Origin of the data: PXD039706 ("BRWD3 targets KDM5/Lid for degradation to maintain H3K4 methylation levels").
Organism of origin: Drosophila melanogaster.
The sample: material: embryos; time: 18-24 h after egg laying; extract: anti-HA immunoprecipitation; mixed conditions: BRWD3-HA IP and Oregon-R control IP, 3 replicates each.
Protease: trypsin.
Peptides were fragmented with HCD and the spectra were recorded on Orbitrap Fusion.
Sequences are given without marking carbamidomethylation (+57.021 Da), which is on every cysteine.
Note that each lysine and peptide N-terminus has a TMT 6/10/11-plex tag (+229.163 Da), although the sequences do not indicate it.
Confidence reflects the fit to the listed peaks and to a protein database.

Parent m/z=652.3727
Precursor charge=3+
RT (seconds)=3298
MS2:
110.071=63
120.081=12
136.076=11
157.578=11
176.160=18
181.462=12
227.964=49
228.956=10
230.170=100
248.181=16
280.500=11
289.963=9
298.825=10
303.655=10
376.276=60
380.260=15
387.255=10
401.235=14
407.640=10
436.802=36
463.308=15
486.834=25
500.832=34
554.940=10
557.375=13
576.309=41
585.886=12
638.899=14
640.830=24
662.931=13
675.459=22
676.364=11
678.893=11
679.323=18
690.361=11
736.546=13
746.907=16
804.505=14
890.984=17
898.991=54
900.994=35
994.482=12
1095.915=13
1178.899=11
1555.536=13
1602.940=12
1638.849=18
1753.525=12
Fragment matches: 230.170 is intact tag; 376.276 is y1; 576.309 is b6^2; 640.830 is b7^2; 675.459 is y4; 679.323 is b4; 746.907 is b9^2; 463.308 is y2; 804.505 is y5; 401.235 is b2; 638.899 is y7^2; 136.076 is immonium Y; 690.361 is b8^2
Suggested sequence: GNYDKDEVLSK
How sure: confident, 99%
Elemental formula: C78[13C]12H146N17[15N]3O27
Matched intensity: 36%
Bonds covered: 7 of 10
From protein: rRNA biogenesis protein RRP5 (Rrp5, Q9VC94)
Species: Drosophila melanogaster